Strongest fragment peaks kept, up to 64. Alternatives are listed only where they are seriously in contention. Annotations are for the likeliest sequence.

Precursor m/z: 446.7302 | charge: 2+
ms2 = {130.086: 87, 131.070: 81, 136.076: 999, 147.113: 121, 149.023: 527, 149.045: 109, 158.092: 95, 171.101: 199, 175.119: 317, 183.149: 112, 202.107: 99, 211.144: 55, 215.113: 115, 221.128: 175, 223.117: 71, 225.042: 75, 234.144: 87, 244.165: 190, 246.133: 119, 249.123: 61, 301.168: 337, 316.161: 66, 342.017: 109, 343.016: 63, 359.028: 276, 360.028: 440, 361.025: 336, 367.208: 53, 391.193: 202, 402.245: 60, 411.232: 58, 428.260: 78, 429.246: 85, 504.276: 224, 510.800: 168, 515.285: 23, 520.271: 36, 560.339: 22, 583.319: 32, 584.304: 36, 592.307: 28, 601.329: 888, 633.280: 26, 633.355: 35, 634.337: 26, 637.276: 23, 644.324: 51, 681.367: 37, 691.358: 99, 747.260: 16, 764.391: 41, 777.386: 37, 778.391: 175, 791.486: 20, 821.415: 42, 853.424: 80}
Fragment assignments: 136.076 (Y immonium) | 158.092 (y1-NH3) | 175.119 (y1) | 183.149 (int. PL-CO) | 211.144 (int. PL) | 301.168 (y5 2+) | 391.193 (y3) | 504.276 (y4) | 583.319 (y5-H2O) | 584.304 (y5-NH3) | 601.329 (y5) | 764.391 (y6) | 821.415 (y7)
Best candidate: AGYPLSER - 0.99
Mods: none
Molecular formula: C39H61N11O13
Theoretical neutral mass: 891.4450 Da
Cleavages seen: 6 of 7
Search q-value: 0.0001
From protein: Ankyrin repeat domain-containing protein 11 (Ankrd11, E9Q4F7)
Protein positions: 107-114
Organism: Mus musculus
Observed mass: 891.446 Da
Residues whose order the peaks leave open: S6-E7

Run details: This sample is of Mus musculus origin. Conditions of this sample: strain: AML12; material: hepatocyte cell line cells; genotype: doxycycline-inducible Uhrf2-BioID; treatment: doxycycline + MG-132; dose: doxycycline 10 ug/ml, MG-132 5 uM; medium: DMEM, 10% FBS, 1% penicillin/streptomycin, 50 uM biotin; extract: streptavidin pull-down of biotinylated proteins. Protease for the digest: trypsin. Instrument for these spectra: Q Exactive HF.